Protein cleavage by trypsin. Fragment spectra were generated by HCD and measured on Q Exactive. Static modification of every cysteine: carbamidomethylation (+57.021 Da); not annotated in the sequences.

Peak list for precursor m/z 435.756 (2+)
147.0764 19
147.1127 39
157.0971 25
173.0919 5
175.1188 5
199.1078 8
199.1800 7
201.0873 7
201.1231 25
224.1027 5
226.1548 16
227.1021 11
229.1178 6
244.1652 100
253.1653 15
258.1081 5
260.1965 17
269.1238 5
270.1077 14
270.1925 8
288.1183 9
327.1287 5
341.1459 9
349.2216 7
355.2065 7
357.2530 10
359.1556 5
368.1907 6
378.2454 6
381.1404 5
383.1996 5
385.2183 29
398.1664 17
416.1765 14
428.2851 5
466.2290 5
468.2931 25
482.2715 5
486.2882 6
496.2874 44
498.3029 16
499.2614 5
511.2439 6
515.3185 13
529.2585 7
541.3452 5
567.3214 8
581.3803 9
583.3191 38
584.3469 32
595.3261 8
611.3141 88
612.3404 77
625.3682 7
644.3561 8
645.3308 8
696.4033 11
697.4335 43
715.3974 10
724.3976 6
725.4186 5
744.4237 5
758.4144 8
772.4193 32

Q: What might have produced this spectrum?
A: DLRPEIK (prob. 98%)

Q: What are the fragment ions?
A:
147.11 → y1
201.12 → a2
229.12 → b2
260.20 → y2
368.19 → b3-NH3
378.25 → y6^2
385.22 → b3
482.27 → b4
486.29 → y4
496.29 → LRPE internal
583.32 → a5
611.31 → b5
625.37 → y5-NH3
696.40 → a6
724.40 → b6

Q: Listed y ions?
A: y1, y2, y4 and y6.

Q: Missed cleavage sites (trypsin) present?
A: None were missed.